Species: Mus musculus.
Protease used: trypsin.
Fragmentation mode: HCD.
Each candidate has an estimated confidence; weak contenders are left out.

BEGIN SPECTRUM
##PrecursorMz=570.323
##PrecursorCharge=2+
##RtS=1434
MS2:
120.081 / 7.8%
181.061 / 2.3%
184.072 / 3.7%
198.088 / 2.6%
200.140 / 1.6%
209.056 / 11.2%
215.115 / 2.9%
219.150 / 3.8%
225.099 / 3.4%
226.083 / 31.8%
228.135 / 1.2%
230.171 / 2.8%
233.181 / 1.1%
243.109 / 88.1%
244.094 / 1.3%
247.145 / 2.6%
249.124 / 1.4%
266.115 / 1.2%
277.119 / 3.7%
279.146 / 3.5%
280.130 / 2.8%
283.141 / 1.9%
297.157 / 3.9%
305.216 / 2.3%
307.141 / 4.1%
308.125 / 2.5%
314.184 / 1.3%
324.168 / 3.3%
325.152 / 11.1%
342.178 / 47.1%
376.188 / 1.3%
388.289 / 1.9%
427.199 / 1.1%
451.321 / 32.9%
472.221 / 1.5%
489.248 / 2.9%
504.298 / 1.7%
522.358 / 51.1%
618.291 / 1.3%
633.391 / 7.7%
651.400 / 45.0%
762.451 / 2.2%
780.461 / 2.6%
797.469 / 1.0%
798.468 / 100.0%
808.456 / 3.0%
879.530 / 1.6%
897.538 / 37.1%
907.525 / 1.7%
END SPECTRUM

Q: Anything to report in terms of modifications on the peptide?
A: Yep: a TMTpro tag on K7.

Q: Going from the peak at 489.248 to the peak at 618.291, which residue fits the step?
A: The spacing comes out at 129.043. That corresponds to glutamate (E), residue mass 129.043.

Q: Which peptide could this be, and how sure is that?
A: {"NQVFEAK[TMTpro]": "99%"}

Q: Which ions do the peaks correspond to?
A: 451.321: y1; 522.358: y2; 651.400: y3; 798.468: y4; 897.538: y5; 243.109: b2; 342.178: b3; 489.248: b4; 618.291: b5; 633.391: y3-H2O; 780.461: y4-H2O; 879.530: y5-H2O; 504.298: y6-H2O++; 225.099: b2-H2O; 226.083: b2-NH3; 324.168: b3-H2O; 325.152: b3-NH3; 472.221: b4-NH3; 215.115: a2; 314.184: a3; 200.140: int QV-CO; 219.150: int VF-CO; 228.135: int QV; 247.145: int VF; 249.124: int FE-CO; 277.119: int FE; 376.188: int VFE; 120.081: Imm-F; 305.216: tag ion

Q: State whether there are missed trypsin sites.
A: None present.